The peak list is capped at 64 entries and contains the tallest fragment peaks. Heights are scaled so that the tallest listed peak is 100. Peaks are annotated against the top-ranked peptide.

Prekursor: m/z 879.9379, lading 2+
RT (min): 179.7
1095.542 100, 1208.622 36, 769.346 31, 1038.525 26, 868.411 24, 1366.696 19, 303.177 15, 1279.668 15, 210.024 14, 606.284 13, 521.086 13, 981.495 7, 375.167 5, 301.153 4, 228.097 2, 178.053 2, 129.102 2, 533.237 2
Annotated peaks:
y3 +AGR	303.177
y6 +STD	606.284
y7 +Y	769.346
y8 +V	868.411
y9 +L	981.495
y10 +G	1038.525
y11 +G	1095.542
y12 +L	1208.622
y13 +A	1279.668
y14 +S	1366.696
b3-H2O	228.097
b4-H2O	375.167
b6-H2O	533.237
Top candidate: ASSFSALGGLVYSTDAGR
How sure: 0.99
Other contenders: none in contention
PTMs: none
Formula: C76H119N21O27
Calculated mass: 1757.8584 Da
Precursor mass error: +1.6 ppm
Matched intensity: 89%
Bond coverage: 10 of 17
Source protein: Translation-related factor (yciH, Q88QC8)
Position in protein: 5-22
Protein's organism: Pseudomonas putida
Neutral mass: 1757.861 Da

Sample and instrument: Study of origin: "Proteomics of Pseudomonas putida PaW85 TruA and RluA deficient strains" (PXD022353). Material from Pseudomonas putida KT2440 was analysed. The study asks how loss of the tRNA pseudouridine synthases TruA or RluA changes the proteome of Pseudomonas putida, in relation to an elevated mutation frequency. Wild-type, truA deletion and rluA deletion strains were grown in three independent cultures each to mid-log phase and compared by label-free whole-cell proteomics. Experimental condition: strain: PaW85 (KT2440 isogenic); material: whole cells; genotype: truA deletion; medium: M9 glucose + casamino acids; time: mid-log phase. Enzyme used for proteolysis: trypsin. Instrument: LTQ Orbitrap XL.